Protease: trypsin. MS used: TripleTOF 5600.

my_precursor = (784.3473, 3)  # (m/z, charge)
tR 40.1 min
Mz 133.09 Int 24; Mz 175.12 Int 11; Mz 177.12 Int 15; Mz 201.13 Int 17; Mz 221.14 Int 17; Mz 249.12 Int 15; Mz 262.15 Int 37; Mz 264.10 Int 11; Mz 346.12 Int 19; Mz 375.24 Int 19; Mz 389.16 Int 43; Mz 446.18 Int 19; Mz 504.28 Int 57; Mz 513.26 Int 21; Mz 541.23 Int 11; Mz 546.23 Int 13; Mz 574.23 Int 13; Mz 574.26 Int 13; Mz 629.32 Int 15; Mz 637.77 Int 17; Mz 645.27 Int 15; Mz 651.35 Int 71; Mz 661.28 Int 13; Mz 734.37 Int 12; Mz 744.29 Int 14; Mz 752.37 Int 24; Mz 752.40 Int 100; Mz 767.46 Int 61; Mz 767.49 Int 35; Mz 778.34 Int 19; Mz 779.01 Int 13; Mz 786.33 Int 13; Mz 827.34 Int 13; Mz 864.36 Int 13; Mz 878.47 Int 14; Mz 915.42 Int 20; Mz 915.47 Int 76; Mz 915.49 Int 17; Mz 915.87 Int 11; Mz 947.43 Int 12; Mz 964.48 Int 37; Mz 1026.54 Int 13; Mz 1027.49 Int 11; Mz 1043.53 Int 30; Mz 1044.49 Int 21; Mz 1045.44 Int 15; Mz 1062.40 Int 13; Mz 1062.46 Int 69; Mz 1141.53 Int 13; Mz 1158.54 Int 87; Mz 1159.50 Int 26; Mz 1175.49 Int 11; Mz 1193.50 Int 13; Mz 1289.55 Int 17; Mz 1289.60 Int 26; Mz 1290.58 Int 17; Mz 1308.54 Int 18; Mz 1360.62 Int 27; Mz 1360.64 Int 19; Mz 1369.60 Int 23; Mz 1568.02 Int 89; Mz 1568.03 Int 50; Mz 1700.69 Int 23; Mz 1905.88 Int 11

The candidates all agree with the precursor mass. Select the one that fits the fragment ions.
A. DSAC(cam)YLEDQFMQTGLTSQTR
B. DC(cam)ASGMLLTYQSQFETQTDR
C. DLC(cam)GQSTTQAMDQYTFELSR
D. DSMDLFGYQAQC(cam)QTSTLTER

DLC(cam)GQSTTQAMDQYTFELSR, candidate C. Looking at matched b and y ions, we get 1 for A, 1 for B, 17 for C and 1 for D.

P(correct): 0.99
Labelled peaks: y1 at 175.12 | a2 at 201.13 | int(TF) at 249.12 | y2 at 262.15 | y3 at 375.24 | b4 at 446.18 | y4 at 504.28 | y8-H2O^2 at 513.26 | b5 at 574.23 | y5 at 651.35 | b7-H2O at 744.29 | y6 at 752.40 | precursor-H2O^3 at 778.34 | y7 at 915.47 | y8 at 1043.53 | b10-NH3 at 1045.44 | b10 at 1062.46 | y9-NH3 at 1141.53 | y9 at 1158.54 | b11-H2O at 1175.49 | b11 at 1193.50 | y10 at 1289.60 | b12 at 1308.54 | y11 at 1360.62 | b15 at 1700.69 | y16 at 1905.88